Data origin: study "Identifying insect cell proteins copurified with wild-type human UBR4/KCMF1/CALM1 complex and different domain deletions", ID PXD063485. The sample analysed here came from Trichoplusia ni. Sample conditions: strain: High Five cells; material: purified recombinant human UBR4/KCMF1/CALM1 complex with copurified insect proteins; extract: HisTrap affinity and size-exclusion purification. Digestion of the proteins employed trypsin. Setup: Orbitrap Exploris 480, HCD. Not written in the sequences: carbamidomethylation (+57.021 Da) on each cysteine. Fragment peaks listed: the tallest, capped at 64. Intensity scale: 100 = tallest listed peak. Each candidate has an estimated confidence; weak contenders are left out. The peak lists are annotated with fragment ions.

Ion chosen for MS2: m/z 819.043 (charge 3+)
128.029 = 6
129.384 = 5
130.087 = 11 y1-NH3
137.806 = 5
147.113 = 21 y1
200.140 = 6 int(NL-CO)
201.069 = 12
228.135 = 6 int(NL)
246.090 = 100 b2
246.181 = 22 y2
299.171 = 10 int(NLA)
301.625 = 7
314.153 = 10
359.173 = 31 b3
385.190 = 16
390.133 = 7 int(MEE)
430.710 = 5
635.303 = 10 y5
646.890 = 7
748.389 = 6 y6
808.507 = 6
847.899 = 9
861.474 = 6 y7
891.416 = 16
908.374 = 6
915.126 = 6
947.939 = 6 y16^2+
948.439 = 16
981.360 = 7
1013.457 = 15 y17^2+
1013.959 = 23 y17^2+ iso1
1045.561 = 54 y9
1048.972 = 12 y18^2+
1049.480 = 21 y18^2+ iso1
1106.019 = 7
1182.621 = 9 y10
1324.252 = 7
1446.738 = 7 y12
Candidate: MNLAMNSSCYTHPSLIMEEVK - 0.99
Explained intensity: 72%
Cleavages seen: 12 of 20
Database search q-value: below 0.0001
Stretches of unproven order: M1-N2, N6-C9, Y10-T11, P13-S14, M17-E19